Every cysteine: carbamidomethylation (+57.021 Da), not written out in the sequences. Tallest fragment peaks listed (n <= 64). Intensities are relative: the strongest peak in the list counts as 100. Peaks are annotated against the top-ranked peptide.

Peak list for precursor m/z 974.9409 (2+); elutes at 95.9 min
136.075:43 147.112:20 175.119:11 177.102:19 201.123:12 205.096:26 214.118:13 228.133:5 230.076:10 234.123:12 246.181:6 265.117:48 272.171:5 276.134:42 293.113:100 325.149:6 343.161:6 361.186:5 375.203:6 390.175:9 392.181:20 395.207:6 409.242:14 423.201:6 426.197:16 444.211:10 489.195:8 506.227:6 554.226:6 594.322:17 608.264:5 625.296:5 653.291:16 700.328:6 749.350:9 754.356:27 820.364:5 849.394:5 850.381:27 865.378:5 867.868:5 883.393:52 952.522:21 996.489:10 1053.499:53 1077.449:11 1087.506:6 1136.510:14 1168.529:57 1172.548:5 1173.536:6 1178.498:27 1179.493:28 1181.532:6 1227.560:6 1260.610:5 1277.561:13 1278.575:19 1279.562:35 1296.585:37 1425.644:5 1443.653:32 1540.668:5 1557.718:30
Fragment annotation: 147.112 = y1, 246.181 = y2, 409.242 = y3, 594.322 = y6, 754.356 = y7, 883.393 = y8, 996.489 = y9, 1053.499 = y10, 1168.529 = y11, 1296.585 = y12, 1443.653 = y13, 1557.718 = y14, 293.113 = b2, 392.181 = b3, 506.227 = b4, 653.291 = b5, 865.378 = y8-H2O, 1278.575 = y12-H2O, 1279.562 = y12-NH3, 1425.644 = y13-H2O, 820.364 = y15-NH3 2+, 489.195 = b4-NH3, 1178.498 = b10-NH3, 265.117 = a2, 625.296 = a5, 214.118 = internal-VN, 276.134 = internal-FQ, 325.149 = internal-EVN-H2O, 343.161 = internal-EVN, 361.186 = internal-VNF, 390.175 = internal-NFQ, 136.075 = imm Y, 1179.493 = b10-NH3 13C
Proposed peptides:
- YEVNFQN(deam)GIECGGAYVK	confident
Modifications: deamidation on N7
Explained intensity: 73%
Bonds covered: 13 of 16
Neutral mass: 1947.867 Da
Order not shown by the fragments: Y1-E2, G12-A14

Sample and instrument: Sample from Homo sapiens. Sample details: strain: K562; treatment: none (nuclear proteome); extract: nuclear extract, FASP digest; method: label-free, SAX fractionation; fraction: SAX pH 3. Fragmentation was done with HCD.